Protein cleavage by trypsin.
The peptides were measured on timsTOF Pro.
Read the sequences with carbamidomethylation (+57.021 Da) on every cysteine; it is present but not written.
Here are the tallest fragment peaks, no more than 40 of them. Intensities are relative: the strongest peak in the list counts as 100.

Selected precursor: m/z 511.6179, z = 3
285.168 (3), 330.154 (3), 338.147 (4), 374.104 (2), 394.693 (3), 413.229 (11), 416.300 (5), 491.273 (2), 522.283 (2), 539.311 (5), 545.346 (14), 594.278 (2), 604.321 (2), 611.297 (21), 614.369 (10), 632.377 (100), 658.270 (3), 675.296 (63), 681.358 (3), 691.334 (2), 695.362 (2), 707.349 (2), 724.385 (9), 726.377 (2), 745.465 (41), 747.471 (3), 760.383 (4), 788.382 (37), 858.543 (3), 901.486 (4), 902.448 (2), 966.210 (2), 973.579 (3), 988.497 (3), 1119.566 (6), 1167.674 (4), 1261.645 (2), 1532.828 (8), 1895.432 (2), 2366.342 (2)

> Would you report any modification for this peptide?
Yes, it carries oxidation on M4.

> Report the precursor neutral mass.
The neutral mass is 1531.832 Da, from (m/z − 1.00728) × 3.

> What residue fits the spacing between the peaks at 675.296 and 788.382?
The difference is 113.086, which corresponds to leucine or isoleucine (L/I), residue mass 113.084.

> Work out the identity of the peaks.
{"y3": 416.300, "y4": 545.346, "y5": 632.377, "y6": 745.465, "y7": 858.543, "y8": 973.579, "b2": 285.168, "b3": 413.229, "b5": 675.296, "b5²⁺": 338.147, "b6": 788.382, "b6²⁺": 394.693, "b8": 988.497, "y5-H2O": 614.369, "b5-CH4SO": 611.297, "b5-NH3": 658.270, "b6-CH4SO": 724.385, "a6": 760.383, "prec": 1532.828}

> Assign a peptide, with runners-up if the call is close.
RQQM(ox)DLISELKR - firm

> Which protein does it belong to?
Formin-like protein 1 (Fmnl1, Q9JL26), residues 1027 to 1038.

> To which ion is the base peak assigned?
You are looking at y5 at m/z 632.377, which corresponds to the last 5 residues (SELKR), charge 1+.

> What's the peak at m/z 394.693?
m/z 394.693 corresponds to b6²⁺, i.e. the first 6 residues (RQQMDL), charge 2+.